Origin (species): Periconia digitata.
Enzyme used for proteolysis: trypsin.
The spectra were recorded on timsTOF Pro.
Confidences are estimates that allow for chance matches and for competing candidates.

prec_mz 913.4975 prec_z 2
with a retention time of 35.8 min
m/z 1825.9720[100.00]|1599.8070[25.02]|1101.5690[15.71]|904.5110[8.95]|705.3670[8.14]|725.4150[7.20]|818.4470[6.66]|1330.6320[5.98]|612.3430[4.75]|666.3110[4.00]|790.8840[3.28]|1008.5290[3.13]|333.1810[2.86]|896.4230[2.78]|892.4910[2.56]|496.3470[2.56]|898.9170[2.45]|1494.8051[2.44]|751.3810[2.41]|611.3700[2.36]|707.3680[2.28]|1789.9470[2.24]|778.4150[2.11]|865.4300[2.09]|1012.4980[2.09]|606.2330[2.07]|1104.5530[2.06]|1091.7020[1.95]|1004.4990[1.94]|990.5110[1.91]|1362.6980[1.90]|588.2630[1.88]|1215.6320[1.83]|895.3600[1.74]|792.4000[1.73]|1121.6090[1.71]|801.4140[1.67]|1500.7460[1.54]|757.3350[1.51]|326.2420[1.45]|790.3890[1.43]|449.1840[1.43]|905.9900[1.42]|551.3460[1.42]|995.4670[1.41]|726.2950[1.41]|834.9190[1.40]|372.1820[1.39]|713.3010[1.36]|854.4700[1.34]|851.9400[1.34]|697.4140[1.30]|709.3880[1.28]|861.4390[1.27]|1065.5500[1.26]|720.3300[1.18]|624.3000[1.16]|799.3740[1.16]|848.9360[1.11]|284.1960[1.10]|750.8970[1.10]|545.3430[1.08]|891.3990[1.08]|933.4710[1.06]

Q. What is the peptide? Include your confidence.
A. IIVGIDNPADIC[Carbamidomethyl]VISAR
Probability correct: 99%

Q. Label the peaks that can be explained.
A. y3 (333.1810); y5 (545.3430); y6 (705.3670); y7 (818.4470); y8 (933.4710); y9 (1004.4990); y10 (1101.5690); y12 (1330.6320); y14 (1500.7460); y15 (1599.8070); b3 (326.2420); b5 (496.3470); b6 (611.3700); b7 (725.4150); b10 (1008.5290); b11 (1121.6090); y7-NH3 (801.4140); b10-H2O (990.5110); b13-H2O (1362.6980); p (1825.9720)